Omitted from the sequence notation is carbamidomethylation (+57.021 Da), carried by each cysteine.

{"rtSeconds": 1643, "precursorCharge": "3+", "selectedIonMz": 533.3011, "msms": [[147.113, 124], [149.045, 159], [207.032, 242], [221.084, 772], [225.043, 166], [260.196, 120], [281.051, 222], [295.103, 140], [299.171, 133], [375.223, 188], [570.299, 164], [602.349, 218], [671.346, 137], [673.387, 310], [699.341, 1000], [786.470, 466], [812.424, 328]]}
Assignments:
- y1 +K, 147.113
- y2 +L, 260.196
- y3 +D, 375.223
- y5 +NI, 602.349
- y6 +A, 673.387
- y7 +L, 786.470
- b5, 570.299
- b6 +E, 699.341
- b7 +I, 812.424
- a6, 671.346
- int LAN, 299.171
ID: AREVNEILANIDLK 99%
Modified residues: none
Calculated monoisotopic mass: 1596.8835 Da
Bond coverage: 8 of 13
Measured neutral mass: 1596.881 Da
Residues the ladder does not order: A1-N5, N10-I11

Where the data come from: The sample: material: biological traces on historical clothing; extract: SDS-PAGE single band, trypsin digest. Protease: trypsin. The instrument used was Orbitrap Astral.